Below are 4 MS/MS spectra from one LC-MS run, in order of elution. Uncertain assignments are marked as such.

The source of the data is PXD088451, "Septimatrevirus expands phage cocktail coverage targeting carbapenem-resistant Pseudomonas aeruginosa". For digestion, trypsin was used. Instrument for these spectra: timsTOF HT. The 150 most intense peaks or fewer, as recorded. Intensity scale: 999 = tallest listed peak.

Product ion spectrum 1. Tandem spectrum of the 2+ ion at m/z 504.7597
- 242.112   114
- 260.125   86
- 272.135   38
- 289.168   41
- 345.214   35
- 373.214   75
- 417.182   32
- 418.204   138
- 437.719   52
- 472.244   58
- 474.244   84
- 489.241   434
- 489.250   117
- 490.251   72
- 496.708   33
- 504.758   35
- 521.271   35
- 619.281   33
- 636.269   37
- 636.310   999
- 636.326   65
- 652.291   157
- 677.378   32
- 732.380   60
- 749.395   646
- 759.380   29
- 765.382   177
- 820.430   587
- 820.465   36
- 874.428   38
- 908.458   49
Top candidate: TSALFAENR
Estimated confidence: 0.99
Other candidates: none
Formula: C43H69N13O15
Precursor mass error: +1.2 ppm
Assigned peaks:
mz,ion
418.204,y(3)
489.241,y(4)
636.310,y(5)
749.395,y(6)
820.430,y(7)
260.125,b(3)
272.135,y(2)-NH3
619.281,y(5)-NH3
242.112,b(3)-H2O
504.758,precursor²⁺

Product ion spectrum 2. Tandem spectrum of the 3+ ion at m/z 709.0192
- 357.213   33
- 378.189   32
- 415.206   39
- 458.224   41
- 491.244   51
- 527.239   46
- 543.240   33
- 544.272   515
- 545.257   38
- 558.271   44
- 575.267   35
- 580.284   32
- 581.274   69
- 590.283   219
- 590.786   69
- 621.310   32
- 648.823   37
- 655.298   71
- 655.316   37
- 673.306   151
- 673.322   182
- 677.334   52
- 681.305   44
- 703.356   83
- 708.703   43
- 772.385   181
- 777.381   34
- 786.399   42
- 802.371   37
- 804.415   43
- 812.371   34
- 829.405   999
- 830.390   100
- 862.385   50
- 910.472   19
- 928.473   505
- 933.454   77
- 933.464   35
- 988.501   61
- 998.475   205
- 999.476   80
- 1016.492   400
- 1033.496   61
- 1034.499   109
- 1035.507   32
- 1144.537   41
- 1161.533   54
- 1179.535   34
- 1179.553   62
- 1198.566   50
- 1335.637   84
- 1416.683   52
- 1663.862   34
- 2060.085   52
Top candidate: IGTTASTATETYVGVEPDANK
Estimated confidence: 0.90
Other candidates: none
Formula: C90H145N23O36
Precursor mass error: +6.4 ppm
Assigned peaks:
mz,ion
544.272,y(5)
772.385,y(7)
829.405,y(8)
415.206,y(8)²⁺
928.473,y(9)
703.356,b(8)
804.415,b(9)
933.454,b(10)
1034.499,b(11)
655.298,y(6)-H2O
910.472,y(9)-H2O
786.399,b(9)-H2O
1016.492,b(11)-H2O
1179.553,b(12)-H2O
1335.637,b(14)-H2O
1035.507,b(11) M+1

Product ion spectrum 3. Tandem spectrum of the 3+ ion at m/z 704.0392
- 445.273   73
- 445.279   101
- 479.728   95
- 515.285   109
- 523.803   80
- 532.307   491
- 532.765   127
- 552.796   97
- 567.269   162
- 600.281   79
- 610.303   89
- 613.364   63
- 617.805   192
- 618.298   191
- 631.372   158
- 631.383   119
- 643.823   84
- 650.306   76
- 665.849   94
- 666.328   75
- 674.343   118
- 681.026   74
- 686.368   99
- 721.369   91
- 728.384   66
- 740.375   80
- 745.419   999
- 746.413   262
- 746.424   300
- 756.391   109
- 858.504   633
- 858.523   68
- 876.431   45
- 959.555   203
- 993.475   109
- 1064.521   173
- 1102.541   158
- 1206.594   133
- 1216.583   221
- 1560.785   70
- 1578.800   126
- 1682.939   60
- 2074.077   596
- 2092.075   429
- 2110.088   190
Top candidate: VKFNTMNTGASTINVSGLGAK
Estimated confidence: 0.90
Other candidates: none
Formula: C90H152N26O30S
Precursor mass error: +3.3 ppm
Assigned peaks:
mz,ion
445.279,y(5)
532.307,y(6)
631.372,y(7)
745.419,y(8)
858.504,y(9)
959.555,y(10)
523.803,y(11)²⁺
721.369,b(6)
993.475,b(9)
1064.521,b(10)
532.765,b(10)²⁺
740.375,b(14)²⁺
1578.800,b(15)
515.285,y(6)-NH3
613.364,y(7)-H2O
728.384,y(8)-NH3
686.368,y(15)-H2O²⁺
567.269,b(11)-H2O²⁺
617.805,b(12)-H2O²⁺
618.298,b(12)-NH3²⁺
674.343,b(13)-H2O²⁺
1560.785,b(15)-H2O
2110.088,precursor
746.424,y(8) M+1

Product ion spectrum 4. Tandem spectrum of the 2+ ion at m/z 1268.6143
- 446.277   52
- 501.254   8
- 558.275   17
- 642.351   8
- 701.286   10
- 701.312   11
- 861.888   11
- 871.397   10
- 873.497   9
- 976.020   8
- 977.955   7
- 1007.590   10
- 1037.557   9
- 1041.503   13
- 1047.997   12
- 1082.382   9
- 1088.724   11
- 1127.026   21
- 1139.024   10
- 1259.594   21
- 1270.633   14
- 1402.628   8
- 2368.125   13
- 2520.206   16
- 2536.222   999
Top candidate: GILC[+57.0215]GGPTDAVDMNVYANEIWLK
Estimated confidence: 0.60
Other candidates: none of these (0.40)
Assigned peaks:
mz,ion
446.277,y(3)
873.497,y(7)
1127.026,y(20)²⁺
501.254,b(5)
558.275,b(6)
871.397,b(9)
1041.503,b(11)
1259.594,precursor-H2O²⁺
2536.222,precursor